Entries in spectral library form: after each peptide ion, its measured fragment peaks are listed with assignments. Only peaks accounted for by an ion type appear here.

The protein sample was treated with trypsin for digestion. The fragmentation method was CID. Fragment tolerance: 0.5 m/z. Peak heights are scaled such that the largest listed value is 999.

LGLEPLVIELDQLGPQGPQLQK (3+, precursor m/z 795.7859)
832.7 999 y15++
775.8 954 y14++
717.5 842 b13++
835.2 579 b8
722.1 406 b7
1056.0 389 b20++
448.3 352 y8++
1193.3 313 y11
711.7 301 y13++
1192.2 297 b11
613.1 291 y5
952.3 261 y9
670.1 253 y6
836.2 243 b8 13C
745.7 239 b14++
987.2 230 y18++
895.1 217 y8
953.2 200 y9 13C
886.8 178 b17++
533.1 166 y10++
623.2 129 b6
1320.3 125 b12
1065.1 124 y10
Est. probability: 99%

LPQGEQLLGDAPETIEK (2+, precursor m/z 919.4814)
959.2 999 y9
787.2 894 y7
902.0 796 y8
715.9 659 y6
960.2 483 y9 13C
879.2 452 b8
1051.1 451 b10
788.2 407 y7 13C
1052.2 376 b10 13C
1072.2 374 y10
863.1 356 y16++
766.2 328 b7
1073.2 312 y10 13C
880.2 305 b8 13C
1185.4 294 y11
1122.2 283 b11
1186.2 266 y11 13C
717.1 219 y6 13C
1123.3 214 b11 13C
653.1 130 b6
749.2 123 b7-NH3
767.3 120 b7 13C
1499.4 120 y14
490.1 116 y4
525.0 107 b5
1104.2 107 b11-H2O
1313.4 104 y12
1500.3 102 y14 13C
814.3 91 y15++
Est. probability: 99%

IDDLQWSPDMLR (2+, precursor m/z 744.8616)
718.1 999 y6
904.2 711 y7
631.1 645 y5
905.1 487 y7 13C
719.1 439 y6 13C
585.1 390 b5
771.0 326 b6
735.6 229 precursor-H2O++
344.0 216 b3
1032.2 201 y8
858.1 190 b7
1033.1 168 y8 13C
534.0 161 y4
772.1 152 b6 13C
840.2 143 b7-H2O
859.1 124 b7 13C
429.1 122 a4
457.1 108 b4
586.2 107 b5 13C
955.2 98 b8
Est. probability: 99%